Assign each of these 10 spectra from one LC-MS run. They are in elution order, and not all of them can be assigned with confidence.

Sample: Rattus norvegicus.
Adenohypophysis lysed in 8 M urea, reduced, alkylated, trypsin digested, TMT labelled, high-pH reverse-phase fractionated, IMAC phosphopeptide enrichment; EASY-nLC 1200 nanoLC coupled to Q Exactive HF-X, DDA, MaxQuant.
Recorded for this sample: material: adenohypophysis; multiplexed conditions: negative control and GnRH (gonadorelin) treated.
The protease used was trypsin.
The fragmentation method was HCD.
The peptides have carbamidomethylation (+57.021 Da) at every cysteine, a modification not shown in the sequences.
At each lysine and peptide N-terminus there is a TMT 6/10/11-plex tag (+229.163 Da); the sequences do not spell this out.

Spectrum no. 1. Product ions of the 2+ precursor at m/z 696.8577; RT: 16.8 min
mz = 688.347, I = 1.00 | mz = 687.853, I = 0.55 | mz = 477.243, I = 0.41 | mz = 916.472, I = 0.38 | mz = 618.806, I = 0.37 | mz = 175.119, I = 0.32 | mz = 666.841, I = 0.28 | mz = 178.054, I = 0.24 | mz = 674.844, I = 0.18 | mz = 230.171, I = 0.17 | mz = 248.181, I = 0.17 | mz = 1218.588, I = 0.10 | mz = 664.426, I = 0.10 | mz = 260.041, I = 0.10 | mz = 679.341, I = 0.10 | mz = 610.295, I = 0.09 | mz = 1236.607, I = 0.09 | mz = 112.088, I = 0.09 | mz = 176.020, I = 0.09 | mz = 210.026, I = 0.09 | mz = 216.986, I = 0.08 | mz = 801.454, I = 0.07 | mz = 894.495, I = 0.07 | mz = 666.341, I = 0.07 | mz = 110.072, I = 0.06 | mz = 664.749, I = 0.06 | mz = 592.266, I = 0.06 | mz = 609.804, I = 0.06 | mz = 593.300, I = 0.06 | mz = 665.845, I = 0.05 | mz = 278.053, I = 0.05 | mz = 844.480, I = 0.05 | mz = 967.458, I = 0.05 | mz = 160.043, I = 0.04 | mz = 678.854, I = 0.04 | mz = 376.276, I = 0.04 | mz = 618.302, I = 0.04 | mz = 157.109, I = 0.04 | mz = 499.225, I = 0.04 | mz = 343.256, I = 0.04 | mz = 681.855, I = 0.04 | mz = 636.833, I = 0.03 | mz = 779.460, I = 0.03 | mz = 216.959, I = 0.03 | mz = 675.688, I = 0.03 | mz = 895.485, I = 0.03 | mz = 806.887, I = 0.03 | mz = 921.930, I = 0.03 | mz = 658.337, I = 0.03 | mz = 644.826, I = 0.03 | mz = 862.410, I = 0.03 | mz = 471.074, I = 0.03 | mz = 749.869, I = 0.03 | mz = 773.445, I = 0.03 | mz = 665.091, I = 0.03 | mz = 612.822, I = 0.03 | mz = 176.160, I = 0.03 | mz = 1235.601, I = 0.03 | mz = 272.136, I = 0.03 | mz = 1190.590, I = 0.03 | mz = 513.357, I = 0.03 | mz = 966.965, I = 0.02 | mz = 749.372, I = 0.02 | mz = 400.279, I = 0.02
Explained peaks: 175.119 -> y1, 477.243 -> y4, 592.266 -> y5, 343.256 -> b1, 400.279 -> b2, 513.357 -> b3, 801.454 -> b5, 916.472 -> b6, 1218.588 -> b9, 609.804 -> b9^2, 157.109 -> y1-18, 272.136 -> y2-17, 773.445 -> a5, 687.853 -> precursor-18^2, 688.347 -> precursor-17^2, 110.072 -> imm H, 112.088 -> imm R-17, 230.171 -> cleaved tag
Top hit: LGIHEDSTNR plus a sodium ion in place of a proton (+21.982 Da), site not determined (confidence 0.90)

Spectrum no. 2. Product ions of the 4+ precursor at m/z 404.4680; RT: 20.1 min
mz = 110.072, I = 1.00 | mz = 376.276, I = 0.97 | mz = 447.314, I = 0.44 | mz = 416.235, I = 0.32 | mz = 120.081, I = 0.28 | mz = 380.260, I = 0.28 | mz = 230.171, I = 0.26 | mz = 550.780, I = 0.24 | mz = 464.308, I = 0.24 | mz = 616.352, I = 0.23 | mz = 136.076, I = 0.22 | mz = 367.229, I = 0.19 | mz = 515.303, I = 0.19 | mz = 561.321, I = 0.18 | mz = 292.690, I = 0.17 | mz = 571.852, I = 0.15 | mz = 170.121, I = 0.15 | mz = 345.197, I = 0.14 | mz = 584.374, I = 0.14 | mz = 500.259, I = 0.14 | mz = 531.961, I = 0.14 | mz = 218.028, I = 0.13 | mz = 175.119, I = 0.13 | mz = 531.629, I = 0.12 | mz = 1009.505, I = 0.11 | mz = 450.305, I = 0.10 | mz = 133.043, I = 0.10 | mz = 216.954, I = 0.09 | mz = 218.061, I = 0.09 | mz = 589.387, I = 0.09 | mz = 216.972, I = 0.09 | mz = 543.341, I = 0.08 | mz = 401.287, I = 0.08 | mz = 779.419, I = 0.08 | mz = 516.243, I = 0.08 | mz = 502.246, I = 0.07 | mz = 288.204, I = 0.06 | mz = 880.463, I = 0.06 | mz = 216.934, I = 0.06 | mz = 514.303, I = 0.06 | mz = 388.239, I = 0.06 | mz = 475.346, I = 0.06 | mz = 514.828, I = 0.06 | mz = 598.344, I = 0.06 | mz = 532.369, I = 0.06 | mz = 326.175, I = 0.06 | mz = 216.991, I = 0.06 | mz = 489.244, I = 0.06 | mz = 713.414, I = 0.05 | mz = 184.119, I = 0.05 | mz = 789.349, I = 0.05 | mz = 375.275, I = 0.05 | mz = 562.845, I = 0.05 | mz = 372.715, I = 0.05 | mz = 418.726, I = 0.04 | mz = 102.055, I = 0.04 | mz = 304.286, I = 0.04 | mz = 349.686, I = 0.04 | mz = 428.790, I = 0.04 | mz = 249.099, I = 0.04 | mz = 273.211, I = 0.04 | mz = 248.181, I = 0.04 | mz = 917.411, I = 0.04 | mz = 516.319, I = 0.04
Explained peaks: 376.276 -> y1, 447.314 -> y2, 584.374 -> y3, 292.690 -> y3^2, 418.726 -> y5^2, 500.259 -> y6^2, 550.780 -> y7^2, 345.197 -> b1, 416.235 -> b2, 515.303 -> b3, 616.352 -> b4, 779.419 -> b5, 880.463 -> b6, 598.344 -> b4-18, 388.239 -> a2, 110.072 -> imm H, 136.076 -> imm Y, 230.171 -> cleaved tag
Top hit: DAVTYTEHAK + a sodium ion in place of a proton (+21.982 Da) (site open) (confidence 0.90)

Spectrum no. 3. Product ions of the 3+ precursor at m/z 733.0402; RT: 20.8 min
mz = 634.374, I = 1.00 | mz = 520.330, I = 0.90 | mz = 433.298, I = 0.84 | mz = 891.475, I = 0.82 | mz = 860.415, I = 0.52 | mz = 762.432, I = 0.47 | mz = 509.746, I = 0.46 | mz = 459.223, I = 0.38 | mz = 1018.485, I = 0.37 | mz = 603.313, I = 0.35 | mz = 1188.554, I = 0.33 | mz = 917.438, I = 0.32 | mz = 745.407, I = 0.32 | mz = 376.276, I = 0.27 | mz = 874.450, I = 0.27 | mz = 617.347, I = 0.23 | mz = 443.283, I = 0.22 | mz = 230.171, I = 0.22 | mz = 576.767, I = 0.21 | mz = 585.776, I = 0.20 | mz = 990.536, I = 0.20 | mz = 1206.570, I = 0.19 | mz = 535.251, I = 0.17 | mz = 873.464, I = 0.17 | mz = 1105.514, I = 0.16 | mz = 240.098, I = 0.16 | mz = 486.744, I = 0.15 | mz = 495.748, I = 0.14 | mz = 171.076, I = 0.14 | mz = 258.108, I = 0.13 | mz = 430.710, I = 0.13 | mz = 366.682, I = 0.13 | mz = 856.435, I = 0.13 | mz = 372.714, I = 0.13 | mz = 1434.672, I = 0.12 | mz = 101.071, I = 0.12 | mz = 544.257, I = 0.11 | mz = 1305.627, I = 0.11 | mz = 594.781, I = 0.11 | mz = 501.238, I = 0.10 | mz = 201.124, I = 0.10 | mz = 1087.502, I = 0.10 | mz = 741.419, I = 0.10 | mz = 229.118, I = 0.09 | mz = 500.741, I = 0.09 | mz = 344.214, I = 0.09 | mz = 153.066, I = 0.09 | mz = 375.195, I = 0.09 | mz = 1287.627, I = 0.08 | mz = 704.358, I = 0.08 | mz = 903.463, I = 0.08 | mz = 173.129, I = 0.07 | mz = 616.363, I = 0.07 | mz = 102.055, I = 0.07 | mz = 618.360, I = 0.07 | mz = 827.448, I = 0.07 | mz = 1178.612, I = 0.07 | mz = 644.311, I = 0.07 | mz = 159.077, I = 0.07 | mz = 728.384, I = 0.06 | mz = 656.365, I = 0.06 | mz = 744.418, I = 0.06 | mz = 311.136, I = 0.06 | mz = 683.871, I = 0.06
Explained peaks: 376.276 -> y1, 433.298 -> y2, 520.330 -> y3, 634.374 -> y4, 762.432 -> y5, 891.475 -> y6, 990.536 -> y7, 344.214 -> b1, 443.283 -> b2, 603.313 -> b3, 860.415 -> b5, 917.438 -> b6, 1018.485 -> b7, 1105.514 -> b8, 1206.570 -> b9, 1305.627 -> b10, 1434.672 -> b11, 616.363 -> y4-18, 617.347 -> y4-17, 744.418 -> y5-18, 745.407 -> y5-17, 372.714 -> y5-18^2, 873.464 -> y6-18, 874.450 -> y6-17, 1087.502 -> b8-18, 1188.554 -> b9-18, 1287.627 -> b10-18, 159.077 -> int. GT, 173.129 -> int. TV-28, 201.124 -> int. TV, 229.118 -> int. VE, 240.098 -> int. EQ-18, 258.108 -> int. EQ, 101.071 -> imm Q, 102.055 -> imm E, 230.171 -> cleaved tag
Top hit: NVCEQGTSTVEQNSGK picked at isotope +1 (confidence 0.99)

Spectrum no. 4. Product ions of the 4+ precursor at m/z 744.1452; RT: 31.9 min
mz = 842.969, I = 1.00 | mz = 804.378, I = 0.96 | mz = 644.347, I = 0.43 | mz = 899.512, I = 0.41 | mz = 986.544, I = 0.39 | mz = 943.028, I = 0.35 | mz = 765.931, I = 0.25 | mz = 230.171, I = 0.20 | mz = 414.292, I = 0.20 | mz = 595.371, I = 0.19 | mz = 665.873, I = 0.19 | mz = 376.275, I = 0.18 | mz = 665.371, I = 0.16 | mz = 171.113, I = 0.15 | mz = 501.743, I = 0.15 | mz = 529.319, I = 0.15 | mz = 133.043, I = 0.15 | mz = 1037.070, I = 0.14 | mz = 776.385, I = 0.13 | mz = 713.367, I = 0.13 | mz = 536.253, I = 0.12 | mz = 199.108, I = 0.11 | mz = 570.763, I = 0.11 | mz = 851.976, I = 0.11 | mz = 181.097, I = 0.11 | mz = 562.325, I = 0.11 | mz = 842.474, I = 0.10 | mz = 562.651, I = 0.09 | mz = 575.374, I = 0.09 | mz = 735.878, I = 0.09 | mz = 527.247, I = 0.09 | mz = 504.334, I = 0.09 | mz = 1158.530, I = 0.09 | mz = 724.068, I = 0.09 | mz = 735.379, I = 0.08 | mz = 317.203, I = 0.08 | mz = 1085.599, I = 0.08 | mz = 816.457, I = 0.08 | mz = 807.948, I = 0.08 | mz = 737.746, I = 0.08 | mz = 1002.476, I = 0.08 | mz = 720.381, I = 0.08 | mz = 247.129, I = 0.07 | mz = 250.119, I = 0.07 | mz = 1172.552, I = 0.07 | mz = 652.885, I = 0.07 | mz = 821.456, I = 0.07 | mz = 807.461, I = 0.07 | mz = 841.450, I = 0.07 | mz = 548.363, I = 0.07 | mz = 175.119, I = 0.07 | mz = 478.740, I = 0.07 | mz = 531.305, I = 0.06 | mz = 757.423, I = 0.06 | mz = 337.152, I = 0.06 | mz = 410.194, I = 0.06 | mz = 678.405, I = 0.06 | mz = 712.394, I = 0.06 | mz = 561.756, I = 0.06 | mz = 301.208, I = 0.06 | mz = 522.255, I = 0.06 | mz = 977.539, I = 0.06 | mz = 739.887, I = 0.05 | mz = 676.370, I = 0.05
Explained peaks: 376.275 -> y1, 504.334 -> y2, 575.374 -> y3, 595.371 -> y6^2, 652.885 -> y7^2, 765.931 -> y9^2, 816.457 -> y10^2, 851.976 -> y11^2, 301.208 -> b1, 414.292 -> b2, 1158.530 -> b9, 757.423 -> y9-17^2, 807.948 -> y10-17^2, 842.969 -> y11-18^2, 899.512 -> y12-18^2, 943.028 -> y13-18^2, 986.544 -> y14-18^2, 1037.070 -> y15-18^2, 1085.599 -> y16-18^2, 739.887 -> precursor-17^4, 171.113 -> int. PT-28, 181.097 -> int. PT-18, 199.108 -> int. PT, 133.043 -> imm C(cam), 230.171 -> cleaved tag
Top hit: AIN(-17.03)DCPTSSLATPEDKEQAQK (confidence 0.70)

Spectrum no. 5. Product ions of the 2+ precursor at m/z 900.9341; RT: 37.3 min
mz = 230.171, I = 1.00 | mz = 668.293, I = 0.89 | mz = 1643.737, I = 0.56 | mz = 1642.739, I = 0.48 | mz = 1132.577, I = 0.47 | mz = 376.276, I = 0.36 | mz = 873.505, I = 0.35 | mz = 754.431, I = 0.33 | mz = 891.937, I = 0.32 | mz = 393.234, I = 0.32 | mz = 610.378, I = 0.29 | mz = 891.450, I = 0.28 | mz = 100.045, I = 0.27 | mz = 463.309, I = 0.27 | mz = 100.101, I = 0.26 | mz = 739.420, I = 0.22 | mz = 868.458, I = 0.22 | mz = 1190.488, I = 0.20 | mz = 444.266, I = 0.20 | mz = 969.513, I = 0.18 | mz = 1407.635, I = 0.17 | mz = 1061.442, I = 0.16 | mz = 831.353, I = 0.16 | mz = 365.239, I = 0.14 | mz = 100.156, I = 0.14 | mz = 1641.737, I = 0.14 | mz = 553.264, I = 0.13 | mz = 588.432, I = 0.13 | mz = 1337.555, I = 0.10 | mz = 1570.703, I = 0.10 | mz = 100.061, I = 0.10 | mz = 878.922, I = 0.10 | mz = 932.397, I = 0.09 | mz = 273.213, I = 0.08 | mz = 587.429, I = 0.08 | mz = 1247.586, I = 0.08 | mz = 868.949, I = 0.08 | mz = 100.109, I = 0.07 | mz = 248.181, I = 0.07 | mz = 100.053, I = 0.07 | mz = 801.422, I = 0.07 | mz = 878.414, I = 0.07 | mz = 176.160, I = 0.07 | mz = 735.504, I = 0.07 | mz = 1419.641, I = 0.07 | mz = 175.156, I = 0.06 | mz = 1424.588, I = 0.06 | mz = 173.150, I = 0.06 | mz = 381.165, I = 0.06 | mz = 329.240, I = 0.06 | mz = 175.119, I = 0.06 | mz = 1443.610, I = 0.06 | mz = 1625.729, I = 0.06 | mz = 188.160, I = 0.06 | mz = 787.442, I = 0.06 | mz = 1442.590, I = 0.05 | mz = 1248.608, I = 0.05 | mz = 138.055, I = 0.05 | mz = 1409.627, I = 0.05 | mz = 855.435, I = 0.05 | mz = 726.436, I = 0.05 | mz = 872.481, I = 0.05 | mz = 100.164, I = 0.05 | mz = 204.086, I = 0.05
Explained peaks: 376.276 -> y1, 463.309 -> y2, 610.378 -> y3, 739.420 -> y4, 868.458 -> y5, 969.513 -> y6, 1132.577 -> y7, 1247.586 -> y8, 1407.635 -> y9, 393.234 -> b1, 553.264 -> b2, 668.293 -> b3, 831.353 -> b4, 932.397 -> b5, 1061.442 -> b6, 1190.488 -> b7, 1337.555 -> b8, 1424.588 -> b9, 365.239 -> a1, 230.171 -> cleaved tag
Top hit: YCDYTEEFSK picked at isotope +1 (confidence 0.99)

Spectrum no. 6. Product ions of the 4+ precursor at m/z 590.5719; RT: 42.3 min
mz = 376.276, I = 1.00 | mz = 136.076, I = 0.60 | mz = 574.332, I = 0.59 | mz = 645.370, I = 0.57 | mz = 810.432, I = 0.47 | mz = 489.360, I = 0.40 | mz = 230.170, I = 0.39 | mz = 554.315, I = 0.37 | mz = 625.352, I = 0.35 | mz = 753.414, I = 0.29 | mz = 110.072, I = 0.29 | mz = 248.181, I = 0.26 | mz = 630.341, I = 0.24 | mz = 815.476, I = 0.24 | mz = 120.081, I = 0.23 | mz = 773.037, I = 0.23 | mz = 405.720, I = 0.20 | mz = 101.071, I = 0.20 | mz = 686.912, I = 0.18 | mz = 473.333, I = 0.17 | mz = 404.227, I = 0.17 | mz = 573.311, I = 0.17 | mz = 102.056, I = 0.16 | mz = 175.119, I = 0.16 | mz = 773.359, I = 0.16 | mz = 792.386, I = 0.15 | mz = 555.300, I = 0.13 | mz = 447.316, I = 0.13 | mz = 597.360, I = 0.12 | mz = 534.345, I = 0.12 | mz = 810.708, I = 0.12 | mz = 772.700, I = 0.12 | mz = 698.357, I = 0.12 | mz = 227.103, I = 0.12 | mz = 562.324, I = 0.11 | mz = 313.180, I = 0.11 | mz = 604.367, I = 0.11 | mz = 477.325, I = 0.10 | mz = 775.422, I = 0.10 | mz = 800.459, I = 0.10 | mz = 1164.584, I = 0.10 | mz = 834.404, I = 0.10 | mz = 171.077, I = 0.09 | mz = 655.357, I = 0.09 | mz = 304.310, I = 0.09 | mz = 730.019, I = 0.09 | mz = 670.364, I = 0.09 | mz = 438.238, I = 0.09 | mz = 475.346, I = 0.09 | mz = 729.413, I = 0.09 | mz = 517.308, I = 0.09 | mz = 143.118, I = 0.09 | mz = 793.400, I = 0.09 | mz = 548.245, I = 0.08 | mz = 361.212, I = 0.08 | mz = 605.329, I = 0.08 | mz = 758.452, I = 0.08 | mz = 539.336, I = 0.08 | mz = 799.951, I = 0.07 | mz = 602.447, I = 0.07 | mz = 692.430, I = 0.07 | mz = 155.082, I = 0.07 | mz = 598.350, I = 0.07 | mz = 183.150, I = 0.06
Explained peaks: 175.119 -> y1, 404.227 -> y4, 517.308 -> y5, 574.332 -> y6, 645.370 -> y7, 758.452 -> y8, 815.476 -> y9, 598.350 -> y13^2, 775.422 -> y17^2, 554.315 -> b4, 625.352 -> b5, 753.414 -> b6, 810.432 -> b7, 1164.584 -> b11, 793.400 -> b7-17, 597.360 -> a5, 438.238 -> int. P(+15.99)GPLG, 101.071 -> imm Q, 230.170 -> cleaved tag
Top hit: GPP(+15.99)GAQGPP(+15.99)GSP(+15.99)GPLGIAGLTGAR (confidence 0.60)

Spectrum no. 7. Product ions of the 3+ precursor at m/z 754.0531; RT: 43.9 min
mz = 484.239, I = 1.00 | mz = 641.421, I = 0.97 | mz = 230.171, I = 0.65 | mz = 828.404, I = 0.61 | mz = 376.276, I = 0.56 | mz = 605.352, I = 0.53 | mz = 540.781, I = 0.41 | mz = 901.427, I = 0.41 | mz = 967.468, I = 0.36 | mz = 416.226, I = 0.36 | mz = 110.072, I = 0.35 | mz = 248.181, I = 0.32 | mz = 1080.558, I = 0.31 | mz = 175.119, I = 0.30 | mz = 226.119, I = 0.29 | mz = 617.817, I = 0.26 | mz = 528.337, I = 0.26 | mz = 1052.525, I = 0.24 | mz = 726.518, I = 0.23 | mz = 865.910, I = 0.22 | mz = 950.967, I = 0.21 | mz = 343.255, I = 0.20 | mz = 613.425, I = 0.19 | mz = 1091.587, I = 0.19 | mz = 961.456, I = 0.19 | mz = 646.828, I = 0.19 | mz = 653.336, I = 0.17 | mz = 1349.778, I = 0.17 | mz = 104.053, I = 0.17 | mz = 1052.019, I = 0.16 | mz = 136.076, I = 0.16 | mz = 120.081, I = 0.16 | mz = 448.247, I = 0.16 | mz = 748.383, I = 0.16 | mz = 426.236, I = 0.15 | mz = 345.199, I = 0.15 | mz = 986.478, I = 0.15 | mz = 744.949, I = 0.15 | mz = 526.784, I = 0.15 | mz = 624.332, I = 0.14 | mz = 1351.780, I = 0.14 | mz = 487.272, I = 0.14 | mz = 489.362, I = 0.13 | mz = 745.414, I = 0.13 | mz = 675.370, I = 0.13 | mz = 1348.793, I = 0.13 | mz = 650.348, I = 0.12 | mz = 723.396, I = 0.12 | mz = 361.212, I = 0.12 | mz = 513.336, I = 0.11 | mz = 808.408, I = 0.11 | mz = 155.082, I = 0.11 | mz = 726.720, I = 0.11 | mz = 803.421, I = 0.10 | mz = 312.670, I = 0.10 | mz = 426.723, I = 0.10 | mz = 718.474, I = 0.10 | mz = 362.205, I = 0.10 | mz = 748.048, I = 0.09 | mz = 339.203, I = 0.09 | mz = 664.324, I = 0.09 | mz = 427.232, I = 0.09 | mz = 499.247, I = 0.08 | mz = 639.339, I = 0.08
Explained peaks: 175.119 -> y1, 448.247 -> y4, 664.324 -> y6, 961.456 -> y9, 828.404 -> y15^2, 343.255 -> b1, 605.352 -> b3, 650.348 -> b9^2, 748.048 -> precursor-18^3, 748.383 -> precursor-17^3, 110.072 -> imm H, 120.081 -> imm F, 230.171 -> cleaved tag
Top hit: LFDHPEVPIPAESESVSR plus a sodium ion in place of a proton (+21.982 Da), site not determined (confidence 0.25)

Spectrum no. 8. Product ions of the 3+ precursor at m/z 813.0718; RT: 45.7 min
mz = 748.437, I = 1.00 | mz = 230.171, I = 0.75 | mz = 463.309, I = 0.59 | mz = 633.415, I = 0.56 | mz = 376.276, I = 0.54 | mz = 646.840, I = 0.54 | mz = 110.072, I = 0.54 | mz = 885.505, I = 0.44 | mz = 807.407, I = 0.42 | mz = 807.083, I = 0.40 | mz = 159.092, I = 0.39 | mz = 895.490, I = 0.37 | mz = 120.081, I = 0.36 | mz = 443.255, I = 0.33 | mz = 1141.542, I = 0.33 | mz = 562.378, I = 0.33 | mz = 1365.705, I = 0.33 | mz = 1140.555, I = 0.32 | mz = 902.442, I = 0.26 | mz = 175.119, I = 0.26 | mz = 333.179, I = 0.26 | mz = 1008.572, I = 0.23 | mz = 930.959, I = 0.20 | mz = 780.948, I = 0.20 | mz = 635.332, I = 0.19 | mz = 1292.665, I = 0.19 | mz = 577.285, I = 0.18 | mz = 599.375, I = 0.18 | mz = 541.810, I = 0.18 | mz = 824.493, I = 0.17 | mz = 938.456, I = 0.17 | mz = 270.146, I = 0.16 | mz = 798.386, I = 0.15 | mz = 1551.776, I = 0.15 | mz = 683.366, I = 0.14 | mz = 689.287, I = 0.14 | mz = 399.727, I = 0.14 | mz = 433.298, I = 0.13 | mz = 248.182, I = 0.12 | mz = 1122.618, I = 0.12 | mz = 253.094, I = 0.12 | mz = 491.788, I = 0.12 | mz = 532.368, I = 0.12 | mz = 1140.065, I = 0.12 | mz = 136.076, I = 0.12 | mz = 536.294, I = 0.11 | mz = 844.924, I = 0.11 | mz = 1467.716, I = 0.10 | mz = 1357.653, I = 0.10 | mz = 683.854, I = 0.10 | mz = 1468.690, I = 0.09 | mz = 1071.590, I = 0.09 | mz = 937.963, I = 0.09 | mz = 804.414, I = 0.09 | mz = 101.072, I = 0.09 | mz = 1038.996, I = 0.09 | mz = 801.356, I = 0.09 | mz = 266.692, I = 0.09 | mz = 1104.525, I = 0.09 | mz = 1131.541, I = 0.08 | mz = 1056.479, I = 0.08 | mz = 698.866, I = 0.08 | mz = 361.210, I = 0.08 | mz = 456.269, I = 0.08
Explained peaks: 376.276 -> y1, 433.298 -> y2, 532.368 -> y3, 698.866 -> y11^2, 930.959 -> y15^2, 1038.996 -> y17^2, 361.210 -> b1, 577.285 -> b3, 101.072 -> imm Q, 120.081 -> imm F, 230.171 -> cleaved tag
Top hit: MTDSFTEQADQVTAEVGK, carrying a sodium ion in place of a proton (+21.982 Da) at an undetermined site (confidence 0.30)

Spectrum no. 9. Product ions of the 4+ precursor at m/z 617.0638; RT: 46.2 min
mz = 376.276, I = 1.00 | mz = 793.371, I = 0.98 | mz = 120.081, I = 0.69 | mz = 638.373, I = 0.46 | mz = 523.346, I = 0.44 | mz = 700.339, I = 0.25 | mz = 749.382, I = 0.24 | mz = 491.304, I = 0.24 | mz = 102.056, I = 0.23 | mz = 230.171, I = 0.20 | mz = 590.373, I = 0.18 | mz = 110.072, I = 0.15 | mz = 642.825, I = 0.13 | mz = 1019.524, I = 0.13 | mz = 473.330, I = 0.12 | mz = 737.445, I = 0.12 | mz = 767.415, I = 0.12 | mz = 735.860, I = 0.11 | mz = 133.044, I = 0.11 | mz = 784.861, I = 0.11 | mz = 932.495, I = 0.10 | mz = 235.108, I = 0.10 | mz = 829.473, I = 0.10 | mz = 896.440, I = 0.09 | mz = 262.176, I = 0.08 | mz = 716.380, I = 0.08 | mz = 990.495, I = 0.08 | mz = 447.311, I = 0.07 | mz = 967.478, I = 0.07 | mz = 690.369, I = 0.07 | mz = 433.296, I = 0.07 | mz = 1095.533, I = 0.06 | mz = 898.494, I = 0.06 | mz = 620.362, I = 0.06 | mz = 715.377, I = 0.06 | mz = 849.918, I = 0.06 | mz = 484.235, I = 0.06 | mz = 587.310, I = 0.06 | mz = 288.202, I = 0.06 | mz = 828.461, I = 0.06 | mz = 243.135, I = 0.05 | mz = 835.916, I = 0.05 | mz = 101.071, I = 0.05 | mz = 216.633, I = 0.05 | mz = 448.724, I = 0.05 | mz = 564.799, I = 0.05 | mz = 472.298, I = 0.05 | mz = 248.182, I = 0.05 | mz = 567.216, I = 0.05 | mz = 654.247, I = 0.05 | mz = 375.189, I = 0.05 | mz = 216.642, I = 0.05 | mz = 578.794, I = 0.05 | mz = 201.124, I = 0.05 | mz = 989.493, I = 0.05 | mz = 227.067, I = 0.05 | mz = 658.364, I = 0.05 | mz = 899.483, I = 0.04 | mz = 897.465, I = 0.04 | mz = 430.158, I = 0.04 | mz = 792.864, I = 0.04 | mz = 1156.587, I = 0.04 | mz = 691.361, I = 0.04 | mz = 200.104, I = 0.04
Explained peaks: 376.276 -> y1, 523.346 -> y2, 262.176 -> y2^2, 638.373 -> y3, 767.415 -> y4, 472.298 -> b2, 690.369 -> b3, 932.495 -> b5, 1019.524 -> b6, 1156.587 -> b7, 578.794 -> b7^2, 642.825 -> b8^2, 700.339 -> b9^2, 735.860 -> b10^2, 793.371 -> b11^2, 849.918 -> b12^2, 620.362 -> y3-18, 784.861 -> b11-17^2, 243.135 -> int. LE, 430.158 -> int. QDAD, 101.071 -> imm Q, 102.056 -> imm E, 110.072 -> imm H, 120.081 -> imm F, 230.171 -> cleaved tag
Top hit: IEW(+31.99)LESHQDADIEDFK (confidence 0.90)

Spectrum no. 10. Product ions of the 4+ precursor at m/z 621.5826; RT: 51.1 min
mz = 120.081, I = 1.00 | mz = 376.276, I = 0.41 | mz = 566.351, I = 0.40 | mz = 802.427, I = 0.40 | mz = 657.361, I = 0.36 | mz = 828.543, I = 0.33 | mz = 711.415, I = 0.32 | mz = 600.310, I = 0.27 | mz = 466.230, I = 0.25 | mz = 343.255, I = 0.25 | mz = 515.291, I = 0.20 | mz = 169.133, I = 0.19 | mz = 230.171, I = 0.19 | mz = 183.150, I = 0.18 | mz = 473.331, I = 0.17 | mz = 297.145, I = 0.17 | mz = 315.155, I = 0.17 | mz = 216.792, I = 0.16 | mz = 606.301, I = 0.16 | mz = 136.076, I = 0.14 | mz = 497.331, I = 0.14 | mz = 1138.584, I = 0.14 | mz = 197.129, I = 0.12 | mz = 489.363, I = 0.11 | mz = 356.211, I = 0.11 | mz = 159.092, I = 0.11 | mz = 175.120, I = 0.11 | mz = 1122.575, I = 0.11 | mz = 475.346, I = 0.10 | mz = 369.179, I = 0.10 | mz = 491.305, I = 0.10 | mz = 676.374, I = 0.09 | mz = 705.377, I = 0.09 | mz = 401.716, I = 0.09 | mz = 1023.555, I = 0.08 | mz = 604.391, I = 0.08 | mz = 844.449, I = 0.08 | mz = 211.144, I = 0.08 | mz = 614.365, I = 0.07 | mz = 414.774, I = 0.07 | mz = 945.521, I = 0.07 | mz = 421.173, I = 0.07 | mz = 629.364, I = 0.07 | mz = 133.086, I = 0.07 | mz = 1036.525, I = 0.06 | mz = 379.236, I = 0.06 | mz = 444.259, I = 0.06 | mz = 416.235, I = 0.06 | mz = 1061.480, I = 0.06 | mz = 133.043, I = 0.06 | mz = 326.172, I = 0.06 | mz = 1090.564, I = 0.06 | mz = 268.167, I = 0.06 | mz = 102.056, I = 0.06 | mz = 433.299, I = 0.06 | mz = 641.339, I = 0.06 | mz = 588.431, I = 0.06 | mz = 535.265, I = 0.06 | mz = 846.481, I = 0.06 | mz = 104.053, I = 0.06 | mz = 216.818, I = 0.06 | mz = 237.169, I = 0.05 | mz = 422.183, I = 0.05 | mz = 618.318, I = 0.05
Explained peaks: 175.120 -> y1, 422.183 -> y3, 535.265 -> y4, 606.301 -> y5, 705.377 -> y6, 802.427 -> y7, 401.716 -> y7^2, 1036.525 -> y9, 343.255 -> b1, 497.331 -> b3, 657.361 -> b4, 1023.555 -> b8, 1138.584 -> b9, 629.364 -> a4, 268.167 -> int. PVA, 326.172 -> int. DPI, 369.179 -> int. GVDP, 120.081 -> imm F, 133.043 -> imm C(cam), 230.171 -> cleaved tag
Top hit: LPGCPP(+15.99)GVDPIVSFPVALSCR (confidence 0.70)